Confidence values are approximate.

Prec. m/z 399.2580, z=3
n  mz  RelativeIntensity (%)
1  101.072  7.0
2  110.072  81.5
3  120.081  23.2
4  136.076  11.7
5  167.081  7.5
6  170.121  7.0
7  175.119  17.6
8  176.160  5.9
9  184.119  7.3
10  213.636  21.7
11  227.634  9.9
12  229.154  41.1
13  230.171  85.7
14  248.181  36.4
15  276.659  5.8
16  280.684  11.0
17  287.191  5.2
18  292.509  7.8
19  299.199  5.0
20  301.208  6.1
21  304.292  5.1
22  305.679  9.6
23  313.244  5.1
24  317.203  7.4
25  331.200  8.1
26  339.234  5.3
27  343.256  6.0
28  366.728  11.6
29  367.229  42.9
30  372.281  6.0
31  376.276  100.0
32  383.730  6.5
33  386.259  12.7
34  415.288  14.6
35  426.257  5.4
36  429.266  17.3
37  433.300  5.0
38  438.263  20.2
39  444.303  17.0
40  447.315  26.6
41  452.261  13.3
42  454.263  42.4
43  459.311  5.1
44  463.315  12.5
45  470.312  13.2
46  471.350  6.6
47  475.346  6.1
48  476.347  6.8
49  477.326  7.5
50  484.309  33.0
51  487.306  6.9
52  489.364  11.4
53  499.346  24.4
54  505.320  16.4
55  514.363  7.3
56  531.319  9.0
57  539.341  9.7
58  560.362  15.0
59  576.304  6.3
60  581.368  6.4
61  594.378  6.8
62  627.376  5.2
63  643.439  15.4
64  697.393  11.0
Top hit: [+229.1629]-VGIHPSK[+229.1629]
Confidence in the match: 90%
Precursor error: +2.6 ppm
Bonds covered: 5 of 6
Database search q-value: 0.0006
Measured neutral mass: 1194.752 Da
Stretches of unproven order: V1-G2
Fragment assignments: immonium H 110.07; whole tag 230.17; y3++ 280.68; b5++ 367.23; y1 376.28; b2 386.26; y2 463.32; a3 471.35; b3 499.35; y3 560.36

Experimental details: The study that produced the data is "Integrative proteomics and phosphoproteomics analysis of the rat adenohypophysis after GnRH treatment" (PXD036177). The sample under study is from Rattus norvegicus. Peptides were generated by digestion with trypsin. The mass spectrometer used was Q Exactive HF, with HCD as the fragmentation method.